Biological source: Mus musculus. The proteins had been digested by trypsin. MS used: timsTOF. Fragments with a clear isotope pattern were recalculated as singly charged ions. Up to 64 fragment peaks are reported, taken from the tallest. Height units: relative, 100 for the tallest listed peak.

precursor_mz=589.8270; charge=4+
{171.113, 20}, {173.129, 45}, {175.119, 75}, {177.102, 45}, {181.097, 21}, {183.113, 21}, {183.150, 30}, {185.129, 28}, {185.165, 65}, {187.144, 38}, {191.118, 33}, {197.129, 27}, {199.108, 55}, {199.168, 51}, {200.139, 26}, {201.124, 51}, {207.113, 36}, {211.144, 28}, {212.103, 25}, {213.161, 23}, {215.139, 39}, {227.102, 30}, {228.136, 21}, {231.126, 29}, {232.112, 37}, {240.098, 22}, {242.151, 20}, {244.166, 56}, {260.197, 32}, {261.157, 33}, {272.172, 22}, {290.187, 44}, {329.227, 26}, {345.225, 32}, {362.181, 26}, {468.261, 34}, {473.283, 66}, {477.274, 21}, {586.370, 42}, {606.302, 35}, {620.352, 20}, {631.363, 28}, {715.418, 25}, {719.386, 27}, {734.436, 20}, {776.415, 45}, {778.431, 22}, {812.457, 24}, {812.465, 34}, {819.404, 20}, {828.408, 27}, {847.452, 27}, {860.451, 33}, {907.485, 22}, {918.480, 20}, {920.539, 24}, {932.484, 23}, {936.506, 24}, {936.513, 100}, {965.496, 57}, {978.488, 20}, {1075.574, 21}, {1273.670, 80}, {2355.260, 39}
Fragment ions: -
Top candidate: not identified
Observed mass: 2355.279 Da